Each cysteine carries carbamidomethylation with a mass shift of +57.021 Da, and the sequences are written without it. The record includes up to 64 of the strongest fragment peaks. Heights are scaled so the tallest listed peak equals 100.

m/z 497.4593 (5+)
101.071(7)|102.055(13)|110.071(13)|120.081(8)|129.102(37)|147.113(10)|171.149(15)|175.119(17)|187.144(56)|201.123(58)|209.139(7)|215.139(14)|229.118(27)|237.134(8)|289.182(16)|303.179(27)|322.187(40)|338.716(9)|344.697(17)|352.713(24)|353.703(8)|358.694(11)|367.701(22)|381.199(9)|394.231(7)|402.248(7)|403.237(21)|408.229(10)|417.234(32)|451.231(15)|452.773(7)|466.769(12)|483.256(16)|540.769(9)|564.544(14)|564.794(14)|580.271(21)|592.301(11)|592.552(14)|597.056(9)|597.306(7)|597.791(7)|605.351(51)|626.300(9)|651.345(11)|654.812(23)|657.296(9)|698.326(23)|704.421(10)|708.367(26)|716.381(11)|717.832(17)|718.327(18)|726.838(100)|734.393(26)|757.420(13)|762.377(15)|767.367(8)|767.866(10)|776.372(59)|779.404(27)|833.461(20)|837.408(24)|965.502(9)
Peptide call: VETLRPHVVGSGGNDKEKEEFR
Confidence: 99%
Other contenders: none found
Modified residues: none | Formula: C106H171N33O36 | Monoisotopic mass: 2482.2564 Da | Mass error: +1.5 ppm | Bond coverage: 16 of 21 | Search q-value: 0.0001 | Observed mass: 2482.260 Da
Fragment annotation: 726.838: y13++, 776.372: y14++, 201.123: a2+, 187.144: internal TL-CO, 322.187: y2+, 417.234: b7++, 229.118: b2+, 708.367: y5+, 837.408: y6+, 698.326: y12++, 654.812: y11++, 580.271: y4+, 833.461: b7+, 718.327: y13-NH3++, 175.119: y1+, 717.832: y13-H2O++, 483.256: y7++, 451.231: y3+, 215.139: internal TL, 102.055: imm(E), 110.071: imm(H), 466.769: b8++, 408.229: b7-H2O++, 767.866: y14-NH3++, 626.300: y10++, 965.502: y7+, 540.769: y8++, 237.134: internal HV, 120.081: imm(F), 767.367: y14-H2O++, 597.791: y9++, 209.139: internal HV-CO

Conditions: Source species: Homo sapiens. Sample details: strain: VCaP; material: prostate cancer cell line. The peptides come from proteins digested with trypsin. The mass spectrometer used was Q Exactive Plus, with HCD as the fragmentation method.